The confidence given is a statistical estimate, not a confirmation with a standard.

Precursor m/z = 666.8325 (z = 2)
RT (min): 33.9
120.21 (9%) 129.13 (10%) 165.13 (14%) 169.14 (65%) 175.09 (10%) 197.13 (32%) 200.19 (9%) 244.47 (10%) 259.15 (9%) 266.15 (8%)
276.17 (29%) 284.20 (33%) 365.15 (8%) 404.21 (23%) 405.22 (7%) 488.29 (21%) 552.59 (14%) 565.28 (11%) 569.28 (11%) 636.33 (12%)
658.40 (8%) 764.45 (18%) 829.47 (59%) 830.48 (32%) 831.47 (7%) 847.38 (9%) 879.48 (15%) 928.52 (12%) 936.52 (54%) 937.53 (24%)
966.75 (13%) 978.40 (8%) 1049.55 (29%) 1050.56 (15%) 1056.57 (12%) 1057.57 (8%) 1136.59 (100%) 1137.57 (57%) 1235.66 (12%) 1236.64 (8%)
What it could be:
  PVSLGDQASISCR: 99%
PTMs: none
Molecular formula: C54H93N17O20S
Monoisotopic mass: 1331.6503 Da
Share of listed intensity explained: 62%
Neutral mass: 1331.650 Da
Specificity: one end was not made by the enzyme
Interpreted peaks: 175.09 -> y1 | 365.15 -> y3 | 565.28 -> y5 | 636.33 -> y6 | 764.45 -> y7 | 879.48 -> y8 | 936.52 -> y9 | 1049.55 -> y10 | 1136.59 -> y11 | 1235.66 -> y12 | 197.13 -> b2 | 284.20 -> b3 | 569.28 -> b6 | 266.15 -> b3-H2O | 169.14 -> a2 | 937.53 -> y9+i | 1050.56 -> y10+i | 1137.57 -> y11+i | 1236.64 -> y12+i

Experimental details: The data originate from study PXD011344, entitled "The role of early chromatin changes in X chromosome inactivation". This sample is of Mus musculus origin. Sample details: strain: TX1072 female embryonic stem cell line or derived clone; material: embryonic stem cell nuclear extract; extract: anti-FLAG immunoprecipitation, on-bead digest. Digestion protease: trypsin. Acquisition details: instrument Orbitrap Fusion, fragmentation HCD. Fragments were measured at unit resolution, so match them within 0.5 m/z.